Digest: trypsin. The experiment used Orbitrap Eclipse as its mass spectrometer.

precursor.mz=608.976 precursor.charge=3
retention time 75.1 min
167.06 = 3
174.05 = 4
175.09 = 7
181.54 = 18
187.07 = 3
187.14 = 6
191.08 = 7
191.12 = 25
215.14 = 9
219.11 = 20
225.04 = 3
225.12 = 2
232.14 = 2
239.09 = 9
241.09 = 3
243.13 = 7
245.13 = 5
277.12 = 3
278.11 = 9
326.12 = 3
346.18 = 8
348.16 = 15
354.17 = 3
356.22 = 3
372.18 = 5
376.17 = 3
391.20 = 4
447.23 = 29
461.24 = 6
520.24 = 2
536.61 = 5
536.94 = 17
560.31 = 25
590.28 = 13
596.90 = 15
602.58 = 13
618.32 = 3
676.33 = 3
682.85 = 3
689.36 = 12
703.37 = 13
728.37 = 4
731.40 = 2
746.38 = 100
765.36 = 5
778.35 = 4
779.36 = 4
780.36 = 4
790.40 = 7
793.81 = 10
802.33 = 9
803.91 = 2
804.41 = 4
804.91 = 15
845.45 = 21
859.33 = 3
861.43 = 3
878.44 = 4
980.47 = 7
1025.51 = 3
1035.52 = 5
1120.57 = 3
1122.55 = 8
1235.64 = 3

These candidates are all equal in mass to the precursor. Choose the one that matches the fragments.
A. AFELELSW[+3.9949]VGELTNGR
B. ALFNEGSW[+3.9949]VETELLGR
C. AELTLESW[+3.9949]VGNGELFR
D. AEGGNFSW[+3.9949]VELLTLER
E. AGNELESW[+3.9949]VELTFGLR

A. Series b and y, matched ions: 20 for A, 1 for B, 0 for C, 0 for D and 0 for E.

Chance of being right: 0.90
Fragment ions:
mz,ion
232.14,y2
346.18,y3
447.23,y4
560.31,y5
689.36,y6
746.38,y7
845.45,y8
1035.52,y9
1122.55,y10
1235.64,y11
618.32,y11^2+
682.85,y12^2+
803.91,y14^2+
219.11,b2
348.16,b3
461.24,b4
590.28,b5
703.37,b6
790.40,b7
980.47,b8
728.37,y7-H2O
191.12,a2
187.07,int. GE
187.14,int. LT-CO
215.14,int. LT
225.12,int. EL-H2O
243.13,int. EL
277.12,int. FE
278.11,int. SW[+3.9949]
354.17,int. ELE-H2O
356.22,int. LEL
372.18,int. ELE
391.20,int. LSW[+3.9949]
520.24,int. ELSW[+3.9949]
804.41,y14^2+ M+1